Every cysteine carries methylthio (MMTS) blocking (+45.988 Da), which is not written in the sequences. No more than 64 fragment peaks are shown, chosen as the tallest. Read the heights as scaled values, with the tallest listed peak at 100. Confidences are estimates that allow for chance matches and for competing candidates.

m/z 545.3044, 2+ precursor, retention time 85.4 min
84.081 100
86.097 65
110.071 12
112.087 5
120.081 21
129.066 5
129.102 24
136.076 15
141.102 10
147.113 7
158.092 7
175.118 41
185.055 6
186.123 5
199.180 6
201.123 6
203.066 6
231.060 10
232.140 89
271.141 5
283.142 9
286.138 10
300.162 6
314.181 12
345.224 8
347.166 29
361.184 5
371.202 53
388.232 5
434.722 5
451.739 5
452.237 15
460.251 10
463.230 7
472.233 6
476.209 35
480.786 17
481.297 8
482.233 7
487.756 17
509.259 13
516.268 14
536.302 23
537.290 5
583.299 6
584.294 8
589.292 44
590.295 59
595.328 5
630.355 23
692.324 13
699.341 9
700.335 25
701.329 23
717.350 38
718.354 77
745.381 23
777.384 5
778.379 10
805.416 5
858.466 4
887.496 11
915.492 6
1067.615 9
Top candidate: LQM(+15.99)LKDLGR [leaning]
Peaks accounted for:
K-NH3 immonium: 84.081
L/I immonium: 86.097
R-NH3 immonium: 112.087
y1-NH3: 158.092
y1: 175.118
y2: 232.140
DLG internal: 286.138
y3: 345.224
a3: 361.184
y4: 460.251
precursor-H2O++: 536.302
b5: 630.355
b6: 745.381
b7: 858.466
a8: 887.496
b8: 915.492

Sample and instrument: The sample derives from Saccharomyces cerevisiae. Sample details: material: whole cell lysate, affinity pulldown eluate; medium: YPD; time: mid-exponential phase. Digest: trypsin. The instrument used was Q Exactive.